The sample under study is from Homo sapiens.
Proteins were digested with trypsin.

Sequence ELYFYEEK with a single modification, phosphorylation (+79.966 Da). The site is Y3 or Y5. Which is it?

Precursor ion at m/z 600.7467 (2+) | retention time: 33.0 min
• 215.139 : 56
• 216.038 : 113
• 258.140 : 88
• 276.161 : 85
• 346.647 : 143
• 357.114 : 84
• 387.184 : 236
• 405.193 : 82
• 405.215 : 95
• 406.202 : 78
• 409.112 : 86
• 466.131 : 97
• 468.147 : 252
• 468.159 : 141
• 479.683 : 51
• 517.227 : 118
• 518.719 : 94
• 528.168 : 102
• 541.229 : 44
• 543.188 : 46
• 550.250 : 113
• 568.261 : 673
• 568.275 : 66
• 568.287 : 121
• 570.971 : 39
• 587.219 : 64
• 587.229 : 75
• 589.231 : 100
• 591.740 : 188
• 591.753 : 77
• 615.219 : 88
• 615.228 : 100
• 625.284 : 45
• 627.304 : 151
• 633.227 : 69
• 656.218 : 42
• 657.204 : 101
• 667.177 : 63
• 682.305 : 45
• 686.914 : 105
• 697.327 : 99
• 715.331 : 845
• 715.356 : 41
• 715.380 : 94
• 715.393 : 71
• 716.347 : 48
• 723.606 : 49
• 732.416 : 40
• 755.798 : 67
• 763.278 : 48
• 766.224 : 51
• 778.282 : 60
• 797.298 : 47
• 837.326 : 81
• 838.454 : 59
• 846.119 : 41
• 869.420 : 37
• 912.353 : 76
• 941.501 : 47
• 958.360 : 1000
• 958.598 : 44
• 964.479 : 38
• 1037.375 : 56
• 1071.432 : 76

The position is Y3, as in ELY[Phospho]FYEEK. Fits Y3, not Y5: y4+ at 568.261, b4+ at 633.227 and y5+ at 715.331.

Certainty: near certain, 99%
Labelled peaks:
y6+	958.36
y5+	715.33
y4+	568.26
b3-H2O+	468.15
y3-H2O+	387.18
precursor-H2O++	591.74
y4-H2O+	550.25
b4-H2O+	615.22
y3+	405.19
b4+	633.23
b5-H2O+	778.28
a2+	215.14
y6++	479.68